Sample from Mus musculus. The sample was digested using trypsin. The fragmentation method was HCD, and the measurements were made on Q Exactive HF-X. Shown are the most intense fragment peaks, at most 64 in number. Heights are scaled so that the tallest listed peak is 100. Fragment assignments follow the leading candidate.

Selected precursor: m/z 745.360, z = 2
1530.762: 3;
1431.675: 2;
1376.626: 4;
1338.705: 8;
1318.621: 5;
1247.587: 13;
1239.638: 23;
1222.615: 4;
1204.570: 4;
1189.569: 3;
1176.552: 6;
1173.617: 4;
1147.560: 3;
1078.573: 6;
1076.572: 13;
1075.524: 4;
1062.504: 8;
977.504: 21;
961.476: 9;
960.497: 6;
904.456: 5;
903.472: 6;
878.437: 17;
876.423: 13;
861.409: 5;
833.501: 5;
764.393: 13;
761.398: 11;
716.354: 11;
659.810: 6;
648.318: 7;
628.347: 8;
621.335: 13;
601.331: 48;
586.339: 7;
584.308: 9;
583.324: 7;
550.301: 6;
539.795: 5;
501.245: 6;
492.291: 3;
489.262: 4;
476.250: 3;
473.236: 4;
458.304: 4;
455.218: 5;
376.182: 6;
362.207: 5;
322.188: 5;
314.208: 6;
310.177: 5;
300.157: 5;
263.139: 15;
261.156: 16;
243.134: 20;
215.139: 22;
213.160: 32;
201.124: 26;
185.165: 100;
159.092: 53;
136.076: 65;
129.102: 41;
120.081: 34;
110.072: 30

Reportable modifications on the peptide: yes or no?
Nope.

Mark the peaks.
y3+ (501.25), y4+ (648.32), y5+ (761.40), y6+ (876.42), y7+ (1062.50), y8+ (1176.55), y9+ (1247.59), y10+ (1376.63), b2+ (243.13), a2+ (215.14), immonium F (120.08), immonium Y (136.08), immonium W (159.09)

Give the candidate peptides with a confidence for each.
IEANWDLFYYR
Confidence: 0.99
Another precursor seems to contribute: LVEGILHAPDAGWGNLVYVVNYPKDNK/4 at m/z 746.14, with b2+ (213.16), y2+ (261.16), y3+ (376.18), y5+ (601.33), y6+ (764.39), y7+ (878.44), y8+ (977.50), y9+ (1076.57), y10+ (1239.64), y11+ (1338.71), b15+ (1530.76)